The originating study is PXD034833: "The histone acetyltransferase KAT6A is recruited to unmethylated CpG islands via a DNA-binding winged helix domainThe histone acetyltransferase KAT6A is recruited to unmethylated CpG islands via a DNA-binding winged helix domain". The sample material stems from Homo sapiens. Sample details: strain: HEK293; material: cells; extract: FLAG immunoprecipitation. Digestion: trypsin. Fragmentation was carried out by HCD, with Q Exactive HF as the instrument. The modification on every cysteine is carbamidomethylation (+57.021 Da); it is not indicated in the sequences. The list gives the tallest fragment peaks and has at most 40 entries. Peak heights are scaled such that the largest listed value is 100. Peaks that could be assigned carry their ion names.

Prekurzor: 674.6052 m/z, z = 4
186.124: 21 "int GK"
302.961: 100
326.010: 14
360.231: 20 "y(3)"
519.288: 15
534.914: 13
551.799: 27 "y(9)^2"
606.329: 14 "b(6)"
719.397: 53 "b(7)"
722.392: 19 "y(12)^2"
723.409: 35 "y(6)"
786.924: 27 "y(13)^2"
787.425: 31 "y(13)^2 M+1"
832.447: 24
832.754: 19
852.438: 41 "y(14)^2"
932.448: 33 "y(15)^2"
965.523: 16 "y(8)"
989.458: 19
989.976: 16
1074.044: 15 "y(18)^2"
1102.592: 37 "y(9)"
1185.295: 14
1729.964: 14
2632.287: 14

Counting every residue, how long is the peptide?
Residue count: 23.

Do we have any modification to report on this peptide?
Nope.

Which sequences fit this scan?
SLGKYGIICMEDLIHEIYTVGKR
Assignment confidence: firm, 99%

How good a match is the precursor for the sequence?
theoretical_mz=674.6041; error=+1.6 ppm.